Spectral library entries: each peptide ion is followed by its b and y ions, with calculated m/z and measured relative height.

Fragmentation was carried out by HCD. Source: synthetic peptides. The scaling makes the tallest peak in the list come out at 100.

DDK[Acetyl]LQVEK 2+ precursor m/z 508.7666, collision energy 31
147.113 = 40 y1
231.061 = 17 b2
276.155 = 36 y2
371.193 = 8 b6²⁺
375.224 = 46 y3
393.740 = 20 y6²⁺
401.167 = 88 b3
451.253 = 3 y7²⁺
503.282 = 45 y4
514.251 = 19 b4
616.366 = 100 y5
642.309 = 4 b5
741.378 = 3 b6
786.472 = 41 y6
901.499 = 2 y7

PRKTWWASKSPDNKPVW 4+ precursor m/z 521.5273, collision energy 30
205.097 = 100 y1
304.166 = 10 y2
335.195 = 25 b5²⁺
382.256 = 10 b3
401.218 = 25 y3
410.224 = 15 b10³⁺
428.222 = 75 y7²⁺
463.753 = 65 b7²⁺
471.738 = 5 y8²⁺
472.242 = 10 y12³⁺
480.918 = 25 b12³⁺
483.304 = 5 b4
507.269 = 10 b8²⁺
535.785 = 5 y9²⁺
561.630 = 20 b14³⁺
571.317 = 35 b9²⁺
579.301 = 15 y10²⁺
593.981 = 30 b15³⁺
614.820 = 70 y11²⁺
627.004 = 70 b16³⁺
643.356 = 15 y5
669.383 = 10 b5
707.859 = 20 y12²⁺
720.873 = 10 b12²⁺
758.383 = 10 y6
777.894 = 10 b13²⁺
841.942 = 15 b14²⁺
855.436 = 25 y7
926.500 = 5 b7
942.468 = 10 y8

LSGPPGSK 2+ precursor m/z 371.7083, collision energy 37
147.113 = 49 y1
201.123 = 20 b2
234.145 = 16 y2
243.140 = 8 y5²⁺
291.166 = 16 y3
355.198 = 2 b4
388.219 = 94 y4
485.272 = 100 y5
542.293 = 48 y6
629.325 = 57 y7

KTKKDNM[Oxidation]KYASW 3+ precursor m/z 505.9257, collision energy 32
205.097 = 100 y1
230.150 = 17 b2
292.129 = 64 y2
301.187 = 4 b5²⁺
358.245 = 7 b3
431.726 = 3 b7²⁺
486.340 = 5 b4
495.774 = 7 b8²⁺
577.305 = 14 b9²⁺
579.766 = 13 y9²⁺
601.367 = 3 b5
612.824 = 38 b10²⁺
643.814 = 25 y10²⁺
654.325 = 11 y5
656.340 = 54 b11²⁺
694.337 = 82 y11²⁺
862.445 = 6 b7
915.403 = 3 y7
1030.430 = 4 y8
1158.525 = 3 y9

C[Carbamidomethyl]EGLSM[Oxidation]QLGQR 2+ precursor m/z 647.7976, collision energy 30
175.119 = 34 y1
290.081 = 60 b2
303.178 = 4 y2
347.102 = 100 b3
360.199 = 62 y3
460.186 = 10 b4
473.283 = 28 y4
601.342 = 26 y5
748.377 = 28 y6
835.409 = 94 y7
948.493 = 20 y8
1005.515 = 82 y9
1134.557 = 4 y10

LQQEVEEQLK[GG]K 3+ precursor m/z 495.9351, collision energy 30
147.113 = 24 y1
242.150 = 53 b2
251.671 = 2 y3²⁺
315.700 = 5 y4²⁺
370.208 = 28 b3
389.251 = 89 y2
494.277 = 4 y7²⁺
499.251 = 72 b4
502.335 = 100 y3
598.320 = 42 b5
622.828 = 6 y9²⁺
630.393 = 38 y4
727.362 = 24 b6
759.436 = 39 y5
856.405 = 7 b7
888.479 = 23 y6
984.463 = 3 b8
987.547 = 7 y7
1116.589 = 3 y8

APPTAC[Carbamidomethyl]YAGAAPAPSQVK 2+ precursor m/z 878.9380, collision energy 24
147.113 = 5 y1
169.097 = 31 b2
246.181 = 4 y2
266.150 = 4 b3
367.198 = 12 b4
438.235 = 22 b5
461.272 = 1 y4
558.325 = 34 y5
580.309 = 1 y12²⁺
598.265 = 16 b6
629.362 = 2 y6
726.414 = 61 y7
761.329 = 23 b7
794.893 = 41 y16²⁺
797.452 = 31 y8
832.366 = 28 b8
843.419 = 100 y17²⁺
868.489 = 10 y9
889.387 = 9 b9
925.510 = 42 y10
960.424 = 25 b10
996.547 = 29 y11
1031.462 = 39 b11
1128.514 = 3 b12
1159.611 = 19 y12
1199.551 = 18 b13
1319.641 = 31 y13
1390.678 = 10 y14
1491.726 = 5 y15
1511.695 = 2 b16
1588.779 = 46 y16
1610.763 = 3 b17

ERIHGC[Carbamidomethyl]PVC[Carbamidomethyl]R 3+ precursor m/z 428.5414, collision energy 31
175.119 = 14 y1
266.139 = 20 y4²⁺
268.651 = 23 b4²⁺
286.151 = 8 b2
297.161 = 15 b5²⁺
335.150 = 13 y2
377.177 = 12 b6²⁺
399.235 = 5 b3
434.218 = 17 y3
443.195 = 4 y7²⁺
531.271 = 100 y4
536.294 = 15 b4
593.315 = 15 b5
691.301 = 7 y5
748.323 = 15 y6
753.346 = 6 b6

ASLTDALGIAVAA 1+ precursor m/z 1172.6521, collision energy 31
272.160 = 9 b3
373.208 = 13 b4
488.235 = 39 b5
559.272 = 53 b6
672.356 = 35 b7
729.378 = 100 b8
842.462 = 53 b9
913.499 = 35 b10
1012.567 = 7 b11

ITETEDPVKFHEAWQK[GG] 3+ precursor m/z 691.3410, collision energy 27
215.139 = 49 b2
261.156 = 58 y1
389.214 = 16 y2
575.294 = 12 y3
646.331 = 8 y4
692.362 = 97 y10²⁺
713.846 = 10 b12²⁺
749.365 = 17 b13²⁺
749.875 = 24 y11²⁺
775.373 = 6 y5
814.397 = 16 y12²⁺
842.404 = 11 b14²⁺
864.921 = 49 y13²⁺
906.434 = 28 b15²⁺
912.432 = 18 y6
929.442 = 90 y14²⁺
979.966 = 100 y15²⁺
1187.596 = 6 y8

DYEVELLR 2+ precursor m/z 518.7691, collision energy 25
175.119 = 11 y1
279.098 = 72 b2
288.203 = 14 y2
315.203 = 1 y5²⁺
379.724 = 2 y6²⁺
401.287 = 20 y3
408.140 = 48 b3
461.256 = 4 y7²⁺
507.209 = 6 b4
530.330 = 66 y4
629.398 = 85 y5
636.251 = 2 b5
749.335 = 1 b6
758.441 = 100 y6